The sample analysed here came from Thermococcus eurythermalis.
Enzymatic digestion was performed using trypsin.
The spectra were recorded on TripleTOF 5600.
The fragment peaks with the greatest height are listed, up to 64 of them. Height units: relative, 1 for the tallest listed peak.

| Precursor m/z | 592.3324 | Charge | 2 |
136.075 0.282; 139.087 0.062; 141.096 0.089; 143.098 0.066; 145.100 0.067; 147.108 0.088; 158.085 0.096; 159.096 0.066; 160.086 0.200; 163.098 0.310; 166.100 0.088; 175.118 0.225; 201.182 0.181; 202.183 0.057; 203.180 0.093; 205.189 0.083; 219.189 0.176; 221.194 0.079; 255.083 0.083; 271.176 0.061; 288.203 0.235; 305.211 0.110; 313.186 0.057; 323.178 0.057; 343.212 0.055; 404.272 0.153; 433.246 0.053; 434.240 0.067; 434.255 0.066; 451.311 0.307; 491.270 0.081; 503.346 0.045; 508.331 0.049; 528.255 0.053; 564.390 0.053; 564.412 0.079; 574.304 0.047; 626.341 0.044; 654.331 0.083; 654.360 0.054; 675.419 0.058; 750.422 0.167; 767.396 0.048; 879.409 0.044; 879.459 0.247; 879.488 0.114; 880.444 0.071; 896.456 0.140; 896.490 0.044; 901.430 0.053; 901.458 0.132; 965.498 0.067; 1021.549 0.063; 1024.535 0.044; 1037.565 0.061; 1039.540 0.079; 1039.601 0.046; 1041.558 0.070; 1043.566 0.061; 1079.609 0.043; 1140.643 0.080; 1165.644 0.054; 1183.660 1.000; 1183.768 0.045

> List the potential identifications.
(itraq8)-EGYIELR
Confidence in the match: high

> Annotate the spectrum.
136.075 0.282 immonium Y; 139.087 0.062 ?; 141.096 0.089 ?; 143.098 0.066 ?; 145.100 0.067 ?; 147.108 0.088 ?; 158.085 0.096 ?; 159.096 0.066 ?; 160.086 0.200 ?; 163.098 0.310 ?; 166.100 0.088 ?; 175.118 0.225 y1; 201.182 0.181 ?; 202.183 0.057 ?; 203.180 0.093 ?; 205.189 0.083 ?; 219.189 0.176 ?; 221.194 0.079 ?; 255.083 0.083 ?; 271.176 0.061 y2-NH3; 288.203 0.235 y2; 305.211 0.110 whole tag; 313.186 0.057 ?; 323.178 0.057 ?; 343.212 0.055 ?; 404.272 0.153 ?; 433.246 0.053 ?; 434.240 0.067 ?; 434.255 0.066 b1; 451.311 0.307 ?; 491.270 0.081 b2; 503.346 0.045 ?; 508.331 0.049 ?; 528.255 0.053 ?; 564.390 0.053 ?; 564.412 0.079 ?; 574.304 0.047 ?; 626.341 0.044 a3; 654.331 0.083 b3; 654.360 0.054 ?; 675.419 0.058 ?; 750.422 0.167 y6; 767.396 0.048 ?; 879.409 0.044 ?; 879.459 0.247 ?; 879.488 0.114 ?; 880.444 0.071 ?; 896.456 0.140 b5; 896.490 0.044 ?; 901.430 0.053 ?; 901.458 0.132 ?; 965.498 0.067 ?; 1021.549 0.063 ?; 1024.535 0.044 ?; 1037.565 0.061 ?; 1039.540 0.079 ?; 1039.601 0.046 ?; 1041.558 0.070 ?; 1043.566 0.061 ?; 1079.609 0.043 ?; 1140.643 0.080 ?; 1165.644 0.054 ?; 1183.660 1.000 p; 1183.768 0.045 ?

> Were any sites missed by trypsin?
None present.